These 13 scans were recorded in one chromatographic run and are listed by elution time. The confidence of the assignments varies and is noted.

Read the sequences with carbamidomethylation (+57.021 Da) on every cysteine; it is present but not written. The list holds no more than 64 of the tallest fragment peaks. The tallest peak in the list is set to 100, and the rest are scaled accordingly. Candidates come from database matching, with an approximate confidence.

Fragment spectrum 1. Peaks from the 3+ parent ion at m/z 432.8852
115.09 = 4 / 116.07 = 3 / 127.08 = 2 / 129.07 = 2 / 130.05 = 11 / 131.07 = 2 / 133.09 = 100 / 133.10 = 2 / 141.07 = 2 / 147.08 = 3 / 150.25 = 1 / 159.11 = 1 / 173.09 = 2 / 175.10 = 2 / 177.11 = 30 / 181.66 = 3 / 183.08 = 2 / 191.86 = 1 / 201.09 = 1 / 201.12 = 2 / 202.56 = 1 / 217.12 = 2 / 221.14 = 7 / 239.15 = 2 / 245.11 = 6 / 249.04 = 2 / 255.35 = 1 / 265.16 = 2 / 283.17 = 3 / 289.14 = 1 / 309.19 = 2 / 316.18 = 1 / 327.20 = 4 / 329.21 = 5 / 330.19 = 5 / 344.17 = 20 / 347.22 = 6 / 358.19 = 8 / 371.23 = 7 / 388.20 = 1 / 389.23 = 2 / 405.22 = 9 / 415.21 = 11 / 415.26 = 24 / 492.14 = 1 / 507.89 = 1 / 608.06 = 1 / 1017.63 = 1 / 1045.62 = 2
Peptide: unidentified

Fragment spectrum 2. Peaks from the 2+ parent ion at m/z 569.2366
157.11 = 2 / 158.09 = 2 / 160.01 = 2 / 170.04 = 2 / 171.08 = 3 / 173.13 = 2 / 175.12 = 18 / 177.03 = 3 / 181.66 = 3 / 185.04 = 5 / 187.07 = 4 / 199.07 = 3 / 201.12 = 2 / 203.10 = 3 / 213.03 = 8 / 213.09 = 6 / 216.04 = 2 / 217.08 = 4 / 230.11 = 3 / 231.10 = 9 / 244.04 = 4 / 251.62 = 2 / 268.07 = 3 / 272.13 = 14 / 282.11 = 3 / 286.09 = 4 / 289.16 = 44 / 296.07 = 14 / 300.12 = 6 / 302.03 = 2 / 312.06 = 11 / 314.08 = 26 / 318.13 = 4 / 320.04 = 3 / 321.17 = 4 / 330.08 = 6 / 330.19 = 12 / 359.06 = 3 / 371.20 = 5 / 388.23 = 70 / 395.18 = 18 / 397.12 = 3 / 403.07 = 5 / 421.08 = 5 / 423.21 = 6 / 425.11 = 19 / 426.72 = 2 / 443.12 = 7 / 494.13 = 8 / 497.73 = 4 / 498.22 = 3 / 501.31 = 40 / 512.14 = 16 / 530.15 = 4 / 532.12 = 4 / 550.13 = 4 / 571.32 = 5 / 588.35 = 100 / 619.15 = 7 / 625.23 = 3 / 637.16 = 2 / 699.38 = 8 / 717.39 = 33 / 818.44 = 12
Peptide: none found

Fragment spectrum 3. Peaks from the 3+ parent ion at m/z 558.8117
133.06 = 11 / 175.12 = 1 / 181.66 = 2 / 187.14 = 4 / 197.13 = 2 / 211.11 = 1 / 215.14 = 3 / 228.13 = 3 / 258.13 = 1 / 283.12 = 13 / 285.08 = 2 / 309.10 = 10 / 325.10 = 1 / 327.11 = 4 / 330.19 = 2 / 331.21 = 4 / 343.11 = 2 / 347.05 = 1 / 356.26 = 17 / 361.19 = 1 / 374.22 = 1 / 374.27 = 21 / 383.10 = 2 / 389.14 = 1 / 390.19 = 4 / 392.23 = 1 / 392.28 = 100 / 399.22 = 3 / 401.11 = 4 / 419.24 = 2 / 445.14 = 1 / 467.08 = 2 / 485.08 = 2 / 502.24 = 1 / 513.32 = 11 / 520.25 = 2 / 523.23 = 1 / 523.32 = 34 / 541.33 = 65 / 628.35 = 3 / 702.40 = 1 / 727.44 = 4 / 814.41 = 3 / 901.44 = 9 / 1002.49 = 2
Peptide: no confident match

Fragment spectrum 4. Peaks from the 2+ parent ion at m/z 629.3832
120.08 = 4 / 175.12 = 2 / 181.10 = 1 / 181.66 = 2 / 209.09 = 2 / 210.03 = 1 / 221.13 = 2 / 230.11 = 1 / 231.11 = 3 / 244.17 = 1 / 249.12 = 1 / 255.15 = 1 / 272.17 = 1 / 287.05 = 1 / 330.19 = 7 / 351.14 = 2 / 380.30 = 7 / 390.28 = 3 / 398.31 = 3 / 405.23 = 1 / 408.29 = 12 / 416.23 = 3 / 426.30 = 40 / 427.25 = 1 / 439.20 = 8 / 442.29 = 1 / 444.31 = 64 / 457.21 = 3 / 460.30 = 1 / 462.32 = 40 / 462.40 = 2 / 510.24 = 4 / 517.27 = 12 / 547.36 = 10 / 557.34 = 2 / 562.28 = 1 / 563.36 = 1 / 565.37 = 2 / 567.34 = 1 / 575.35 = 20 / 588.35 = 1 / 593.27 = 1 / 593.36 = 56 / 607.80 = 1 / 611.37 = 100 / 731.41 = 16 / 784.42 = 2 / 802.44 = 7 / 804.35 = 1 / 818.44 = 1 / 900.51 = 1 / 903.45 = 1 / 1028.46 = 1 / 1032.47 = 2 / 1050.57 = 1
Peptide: none found

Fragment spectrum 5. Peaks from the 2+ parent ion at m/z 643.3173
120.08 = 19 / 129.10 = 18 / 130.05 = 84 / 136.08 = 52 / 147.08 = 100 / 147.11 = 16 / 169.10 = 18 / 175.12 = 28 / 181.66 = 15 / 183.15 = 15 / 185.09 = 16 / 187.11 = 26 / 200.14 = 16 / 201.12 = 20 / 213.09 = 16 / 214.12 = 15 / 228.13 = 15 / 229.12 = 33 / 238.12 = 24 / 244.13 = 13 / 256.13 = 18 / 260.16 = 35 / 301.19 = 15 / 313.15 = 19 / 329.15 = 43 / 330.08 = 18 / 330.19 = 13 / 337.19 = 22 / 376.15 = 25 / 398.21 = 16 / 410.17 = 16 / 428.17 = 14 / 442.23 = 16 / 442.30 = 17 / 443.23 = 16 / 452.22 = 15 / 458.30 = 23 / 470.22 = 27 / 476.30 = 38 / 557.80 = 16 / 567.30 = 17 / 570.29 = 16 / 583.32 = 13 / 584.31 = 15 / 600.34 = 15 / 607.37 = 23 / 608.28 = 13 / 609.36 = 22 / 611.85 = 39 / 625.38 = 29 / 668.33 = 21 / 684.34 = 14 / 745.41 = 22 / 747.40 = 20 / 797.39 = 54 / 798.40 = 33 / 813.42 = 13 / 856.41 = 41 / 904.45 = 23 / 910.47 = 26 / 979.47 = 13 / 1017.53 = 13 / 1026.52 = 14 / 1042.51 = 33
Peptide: SGVSVTFSGDTTK (confidence 55%); else none of these (confidence 45%)
Matched peaks: 120.08 immonium F, 129.10 y1-H2O, 147.11 y1, 244.13 b3, 313.15 b4-H2O, 608.28 y6, 856.41 y8, 1042.51 y10

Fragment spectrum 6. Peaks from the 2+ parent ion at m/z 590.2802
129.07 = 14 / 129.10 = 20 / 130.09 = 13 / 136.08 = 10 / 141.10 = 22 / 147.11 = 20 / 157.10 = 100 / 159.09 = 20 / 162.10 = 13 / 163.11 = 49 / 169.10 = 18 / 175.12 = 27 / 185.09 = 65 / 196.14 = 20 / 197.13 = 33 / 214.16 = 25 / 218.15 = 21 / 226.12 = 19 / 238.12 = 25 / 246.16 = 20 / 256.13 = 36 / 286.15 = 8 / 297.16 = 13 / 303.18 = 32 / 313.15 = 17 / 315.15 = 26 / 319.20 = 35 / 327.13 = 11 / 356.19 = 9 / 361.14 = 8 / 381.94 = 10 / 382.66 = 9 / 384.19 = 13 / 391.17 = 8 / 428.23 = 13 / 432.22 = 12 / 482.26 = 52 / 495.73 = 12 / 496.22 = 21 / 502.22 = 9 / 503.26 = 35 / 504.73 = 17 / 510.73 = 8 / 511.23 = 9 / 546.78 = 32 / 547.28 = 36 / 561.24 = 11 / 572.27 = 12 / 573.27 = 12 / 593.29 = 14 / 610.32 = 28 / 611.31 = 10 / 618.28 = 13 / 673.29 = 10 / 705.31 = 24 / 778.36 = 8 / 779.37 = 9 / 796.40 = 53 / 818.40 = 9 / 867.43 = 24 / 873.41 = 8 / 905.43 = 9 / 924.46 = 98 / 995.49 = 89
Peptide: not identified
Part of the spectrum fits: SPAGAWQYTAK (2+), giving 147.11 y1, 185.09 b2, 218.15 y2, 256.13 b3, 313.15 b4, 319.20 y3, 384.19 b5, 482.26 y4, 610.32 y5, 796.40 y6, 867.43 y7, 924.46 y8, 995.49 y9

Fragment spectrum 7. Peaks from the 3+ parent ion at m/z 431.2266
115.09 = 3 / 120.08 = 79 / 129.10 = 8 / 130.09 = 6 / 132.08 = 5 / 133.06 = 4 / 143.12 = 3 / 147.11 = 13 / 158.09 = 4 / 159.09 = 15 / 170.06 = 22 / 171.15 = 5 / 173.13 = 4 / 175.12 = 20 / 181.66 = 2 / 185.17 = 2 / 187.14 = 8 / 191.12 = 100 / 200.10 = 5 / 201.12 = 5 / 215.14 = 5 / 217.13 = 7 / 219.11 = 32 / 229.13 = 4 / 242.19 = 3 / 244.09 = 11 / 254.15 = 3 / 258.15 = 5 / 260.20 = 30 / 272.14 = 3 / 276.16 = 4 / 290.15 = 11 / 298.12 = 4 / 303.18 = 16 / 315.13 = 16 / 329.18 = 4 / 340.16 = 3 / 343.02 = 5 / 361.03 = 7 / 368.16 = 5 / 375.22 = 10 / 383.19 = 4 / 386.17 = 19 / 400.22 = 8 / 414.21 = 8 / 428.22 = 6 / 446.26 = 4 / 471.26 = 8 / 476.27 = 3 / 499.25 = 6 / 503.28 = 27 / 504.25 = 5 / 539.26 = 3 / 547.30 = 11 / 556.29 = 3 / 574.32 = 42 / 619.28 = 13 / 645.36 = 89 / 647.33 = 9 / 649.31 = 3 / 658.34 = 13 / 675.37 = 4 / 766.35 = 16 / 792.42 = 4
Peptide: GAGDKAFAAGADIK (confidence 99%)
Modified residues: none | Formula: C56H90N16O19 | Error: +0.9 ppm
Matched peaks: 120.08 immonium F, 129.10 y1-H2O, 130.09 y1-NH3, 147.11 y1, 158.09 a3, 200.10 AAG internal, 242.19 y2-H2O, 244.09 AGD internal, 260.20 y2, 290.15 AFA internal, 315.13 AGAD internal, 375.22 y3, 446.26 y4, 503.28 y5, 574.32 y6, 645.36 y7, 792.42 y8

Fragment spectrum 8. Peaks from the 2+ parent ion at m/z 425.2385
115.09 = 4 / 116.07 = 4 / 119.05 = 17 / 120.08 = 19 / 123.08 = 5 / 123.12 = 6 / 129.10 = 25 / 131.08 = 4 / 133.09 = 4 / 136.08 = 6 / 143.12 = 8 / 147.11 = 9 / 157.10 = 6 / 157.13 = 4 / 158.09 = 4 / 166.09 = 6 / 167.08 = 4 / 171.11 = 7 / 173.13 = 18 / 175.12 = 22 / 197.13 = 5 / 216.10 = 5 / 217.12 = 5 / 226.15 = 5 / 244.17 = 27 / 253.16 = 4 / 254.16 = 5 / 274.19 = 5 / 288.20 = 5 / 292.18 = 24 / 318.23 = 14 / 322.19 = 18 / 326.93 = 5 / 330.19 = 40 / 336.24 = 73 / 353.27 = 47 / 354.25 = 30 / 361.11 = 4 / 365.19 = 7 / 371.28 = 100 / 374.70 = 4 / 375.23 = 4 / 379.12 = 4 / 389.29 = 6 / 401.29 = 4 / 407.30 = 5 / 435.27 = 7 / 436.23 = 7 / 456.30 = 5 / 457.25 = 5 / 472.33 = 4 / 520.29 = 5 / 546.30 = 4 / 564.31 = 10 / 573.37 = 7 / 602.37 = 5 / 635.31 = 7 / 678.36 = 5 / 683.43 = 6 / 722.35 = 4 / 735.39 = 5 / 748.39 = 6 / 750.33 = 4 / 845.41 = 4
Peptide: no peptide assigned

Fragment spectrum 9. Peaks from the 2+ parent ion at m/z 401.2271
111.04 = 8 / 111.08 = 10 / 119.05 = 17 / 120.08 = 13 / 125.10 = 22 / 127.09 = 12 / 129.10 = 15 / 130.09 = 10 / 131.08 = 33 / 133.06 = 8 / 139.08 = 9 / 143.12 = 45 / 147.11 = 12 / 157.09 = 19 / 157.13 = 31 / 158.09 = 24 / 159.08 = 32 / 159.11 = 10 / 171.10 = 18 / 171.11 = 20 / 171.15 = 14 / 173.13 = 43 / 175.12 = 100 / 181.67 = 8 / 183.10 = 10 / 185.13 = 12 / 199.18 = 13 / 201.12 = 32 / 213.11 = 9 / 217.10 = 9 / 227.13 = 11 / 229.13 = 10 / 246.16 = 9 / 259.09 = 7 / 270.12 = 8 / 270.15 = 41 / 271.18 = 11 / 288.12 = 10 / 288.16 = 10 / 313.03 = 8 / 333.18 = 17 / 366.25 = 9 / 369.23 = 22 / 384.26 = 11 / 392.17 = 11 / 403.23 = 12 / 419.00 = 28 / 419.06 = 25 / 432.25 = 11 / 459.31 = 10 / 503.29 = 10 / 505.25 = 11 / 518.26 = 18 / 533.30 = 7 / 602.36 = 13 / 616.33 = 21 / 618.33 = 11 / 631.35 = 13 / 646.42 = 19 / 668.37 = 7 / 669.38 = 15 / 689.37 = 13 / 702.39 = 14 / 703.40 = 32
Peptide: VAIDLDR (confidence 80%); else none of these (confidence 20%)
Matched peaks: 143.12 a2, 158.09 y1-NH3, 171.11 b2, 175.12 y1, 403.23 y3, 518.26 y4, 631.35 y5, 702.39 y6

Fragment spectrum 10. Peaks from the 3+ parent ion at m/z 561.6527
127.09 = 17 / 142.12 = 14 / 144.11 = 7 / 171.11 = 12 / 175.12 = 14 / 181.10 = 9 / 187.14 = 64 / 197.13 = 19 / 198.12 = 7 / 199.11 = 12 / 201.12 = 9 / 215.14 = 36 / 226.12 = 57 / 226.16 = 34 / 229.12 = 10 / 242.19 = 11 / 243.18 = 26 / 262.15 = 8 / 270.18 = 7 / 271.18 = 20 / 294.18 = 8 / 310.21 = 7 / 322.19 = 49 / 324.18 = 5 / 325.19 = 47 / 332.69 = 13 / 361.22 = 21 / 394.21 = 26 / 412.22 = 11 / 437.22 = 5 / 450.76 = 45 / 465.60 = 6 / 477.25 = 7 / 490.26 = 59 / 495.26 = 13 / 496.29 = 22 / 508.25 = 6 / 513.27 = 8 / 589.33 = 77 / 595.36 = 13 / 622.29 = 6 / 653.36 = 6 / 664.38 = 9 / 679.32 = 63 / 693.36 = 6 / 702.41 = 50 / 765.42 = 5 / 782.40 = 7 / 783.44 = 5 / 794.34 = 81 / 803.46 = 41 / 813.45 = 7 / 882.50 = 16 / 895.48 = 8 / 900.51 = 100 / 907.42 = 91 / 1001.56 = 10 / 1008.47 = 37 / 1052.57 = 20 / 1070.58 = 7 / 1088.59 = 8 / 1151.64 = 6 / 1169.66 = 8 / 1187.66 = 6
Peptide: not identified
Part of the spectrum fits: ITLDGNADFR (2+), giving 175.12 y1, 215.14 b2, 322.19 y2, 437.22 y3, 508.25 y4, 622.29 y5, 679.32 y6, 794.34 y7, 907.42 y8, 1008.47 y9

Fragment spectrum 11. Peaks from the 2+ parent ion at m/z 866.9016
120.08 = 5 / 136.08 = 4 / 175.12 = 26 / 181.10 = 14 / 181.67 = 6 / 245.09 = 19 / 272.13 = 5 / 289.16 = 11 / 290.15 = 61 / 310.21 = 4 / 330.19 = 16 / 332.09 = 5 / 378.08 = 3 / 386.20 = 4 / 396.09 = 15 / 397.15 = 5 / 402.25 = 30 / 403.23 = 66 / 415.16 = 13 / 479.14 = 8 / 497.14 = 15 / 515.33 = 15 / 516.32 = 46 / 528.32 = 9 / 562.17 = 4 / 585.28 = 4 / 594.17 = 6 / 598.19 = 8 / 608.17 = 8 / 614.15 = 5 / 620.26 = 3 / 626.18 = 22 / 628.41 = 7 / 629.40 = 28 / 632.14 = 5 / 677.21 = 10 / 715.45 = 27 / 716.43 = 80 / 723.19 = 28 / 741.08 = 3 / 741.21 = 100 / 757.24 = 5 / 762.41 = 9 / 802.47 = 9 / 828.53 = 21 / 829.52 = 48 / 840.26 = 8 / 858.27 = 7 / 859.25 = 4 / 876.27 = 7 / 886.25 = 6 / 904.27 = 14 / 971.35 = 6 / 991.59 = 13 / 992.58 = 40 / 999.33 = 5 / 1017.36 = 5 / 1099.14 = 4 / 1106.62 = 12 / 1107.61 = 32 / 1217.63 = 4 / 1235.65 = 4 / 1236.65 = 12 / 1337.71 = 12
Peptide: none found

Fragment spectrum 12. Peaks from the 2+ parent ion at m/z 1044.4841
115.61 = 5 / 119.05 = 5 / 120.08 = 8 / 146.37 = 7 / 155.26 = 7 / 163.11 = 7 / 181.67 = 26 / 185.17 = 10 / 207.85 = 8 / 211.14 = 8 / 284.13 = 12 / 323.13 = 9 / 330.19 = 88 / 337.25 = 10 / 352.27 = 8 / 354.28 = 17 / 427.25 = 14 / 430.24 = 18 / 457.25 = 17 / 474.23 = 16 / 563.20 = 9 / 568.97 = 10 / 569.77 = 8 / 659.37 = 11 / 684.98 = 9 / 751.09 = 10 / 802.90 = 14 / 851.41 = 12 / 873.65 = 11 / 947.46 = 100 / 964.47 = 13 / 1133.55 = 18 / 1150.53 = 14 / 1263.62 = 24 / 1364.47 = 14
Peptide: not identified

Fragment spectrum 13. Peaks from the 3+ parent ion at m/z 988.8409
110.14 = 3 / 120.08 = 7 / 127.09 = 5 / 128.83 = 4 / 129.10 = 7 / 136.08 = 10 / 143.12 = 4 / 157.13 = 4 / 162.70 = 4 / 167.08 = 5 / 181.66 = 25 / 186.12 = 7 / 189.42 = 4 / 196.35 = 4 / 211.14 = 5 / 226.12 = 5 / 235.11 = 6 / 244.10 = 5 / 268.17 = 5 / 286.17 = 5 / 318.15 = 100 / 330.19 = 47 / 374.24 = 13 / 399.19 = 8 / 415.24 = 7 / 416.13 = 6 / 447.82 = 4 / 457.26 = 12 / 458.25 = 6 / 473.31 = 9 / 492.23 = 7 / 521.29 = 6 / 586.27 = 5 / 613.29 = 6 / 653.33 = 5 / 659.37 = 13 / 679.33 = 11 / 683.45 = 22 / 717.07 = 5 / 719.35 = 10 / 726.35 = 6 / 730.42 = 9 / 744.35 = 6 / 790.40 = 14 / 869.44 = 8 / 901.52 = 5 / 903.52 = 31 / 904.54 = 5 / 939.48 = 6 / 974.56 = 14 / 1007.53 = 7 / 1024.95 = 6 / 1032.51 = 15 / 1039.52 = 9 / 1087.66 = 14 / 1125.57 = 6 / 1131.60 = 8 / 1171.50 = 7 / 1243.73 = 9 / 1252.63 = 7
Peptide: not identified

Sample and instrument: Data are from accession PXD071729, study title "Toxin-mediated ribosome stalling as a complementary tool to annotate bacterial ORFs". The biological material was derived from Mycobacterium tuberculosis H37Rv. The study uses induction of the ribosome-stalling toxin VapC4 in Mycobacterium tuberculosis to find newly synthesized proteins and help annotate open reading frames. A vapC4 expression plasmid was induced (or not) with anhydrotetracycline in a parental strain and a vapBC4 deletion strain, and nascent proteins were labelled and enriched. For digestion, trypsin was used. Acquisition was done on Orbitrap Eclipse.